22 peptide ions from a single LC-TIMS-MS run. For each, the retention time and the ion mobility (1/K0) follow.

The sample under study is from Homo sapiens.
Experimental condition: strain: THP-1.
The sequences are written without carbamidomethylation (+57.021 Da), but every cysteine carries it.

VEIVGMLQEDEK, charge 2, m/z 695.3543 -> 1/K0 0.977, RT 59.6 min
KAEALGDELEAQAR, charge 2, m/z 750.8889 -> 1/K0 1.020, RT 30.1 min
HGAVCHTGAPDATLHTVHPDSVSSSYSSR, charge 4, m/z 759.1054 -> 1/K0 0.969, RT 25.7 min
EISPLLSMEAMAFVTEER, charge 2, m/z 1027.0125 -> 1/K0 1.187, RT 91.5 min
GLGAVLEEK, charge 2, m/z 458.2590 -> 1/K0 0.799, RT 26.0 min
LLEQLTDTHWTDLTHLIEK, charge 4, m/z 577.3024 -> 1/K0 0.840, RT 84.7 min
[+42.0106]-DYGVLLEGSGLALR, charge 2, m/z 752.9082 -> 1/K0 1.051, RT 86.5 min
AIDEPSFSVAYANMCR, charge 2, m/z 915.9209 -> 1/K0 1.102, RT 68.4 min
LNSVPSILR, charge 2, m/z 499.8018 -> 1/K0 0.816, RT 48.1 min
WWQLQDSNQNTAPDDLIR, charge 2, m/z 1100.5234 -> 1/K0 1.197, RT 76.7 min
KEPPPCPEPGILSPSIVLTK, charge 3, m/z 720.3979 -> 1/K0 0.896, RT 67.9 min
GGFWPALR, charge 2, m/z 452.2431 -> 1/K0 0.781, RT 64.4 min
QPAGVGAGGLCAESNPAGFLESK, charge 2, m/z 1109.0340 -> 1/K0 1.225, RT 68.5 min
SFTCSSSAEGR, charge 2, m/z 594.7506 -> 1/K0 0.884, RT 8.5 min
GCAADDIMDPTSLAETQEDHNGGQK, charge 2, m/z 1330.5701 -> 1/K0 1.283, RT 54.6 min
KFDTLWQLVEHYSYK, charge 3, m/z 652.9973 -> 1/K0 0.870, RT 83.3 min
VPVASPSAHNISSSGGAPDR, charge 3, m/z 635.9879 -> 1/K0 0.867, RT 21.1 min
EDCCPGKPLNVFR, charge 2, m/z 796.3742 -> 1/K0 1.022, RT 37.4 min
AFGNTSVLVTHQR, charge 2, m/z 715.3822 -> 1/K0 1.041, RT 28.2 min
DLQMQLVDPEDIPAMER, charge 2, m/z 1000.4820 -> 1/K0 1.149, RT 82.8 min
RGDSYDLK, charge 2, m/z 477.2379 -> 1/K0 0.806, RT 7.5 min
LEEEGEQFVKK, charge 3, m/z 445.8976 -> 1/K0 0.738, RT 19.0 min